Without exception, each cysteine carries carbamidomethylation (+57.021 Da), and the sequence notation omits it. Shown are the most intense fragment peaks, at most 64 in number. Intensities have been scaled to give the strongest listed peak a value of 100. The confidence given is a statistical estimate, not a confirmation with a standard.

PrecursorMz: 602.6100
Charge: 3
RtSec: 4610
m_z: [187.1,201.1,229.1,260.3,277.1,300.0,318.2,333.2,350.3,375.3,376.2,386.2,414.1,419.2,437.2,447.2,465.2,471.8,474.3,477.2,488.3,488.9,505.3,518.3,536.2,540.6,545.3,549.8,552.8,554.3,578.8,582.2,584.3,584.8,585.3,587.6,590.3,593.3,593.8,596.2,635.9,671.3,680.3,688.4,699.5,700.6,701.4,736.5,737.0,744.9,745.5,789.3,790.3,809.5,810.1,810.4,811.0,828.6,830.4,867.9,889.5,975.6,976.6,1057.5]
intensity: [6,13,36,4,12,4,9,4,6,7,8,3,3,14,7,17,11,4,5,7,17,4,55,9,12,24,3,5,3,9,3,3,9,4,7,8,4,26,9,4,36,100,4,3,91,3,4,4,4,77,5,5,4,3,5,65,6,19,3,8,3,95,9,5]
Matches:
1. ADMFAYDDSIDKTVSK (confidence 0.99)
Formula: C78H120N18O29S | Matched intensity: 51% | Bond coverage: 8 of 15 | Order not fixed by the main ion series: D7-T13, V14-S15
Marked peaks:
ion	m/z
b2+	187.1
b3+	318.2
y3+	333.2
b4-H2O+	447.2
b4+ or b8++	465.2
b5-H2O+	518.3
b5+	536.2
y14+++	540.6
y10++	554.3
y11++	635.9
y12++	671.3
b6+	699.5
b6+ isotope	700.6
y13++	744.9
y14++	810.4
b15++	830.4
y15++	867.9

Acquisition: Source organism: Prymnesium parvum. Proteolysis was carried out with trypsin. MS2 spectra: CID, acquired on Orbitrap Fusion. Low-resolution MS/MS; allow 0.5 m/z on fragment masses.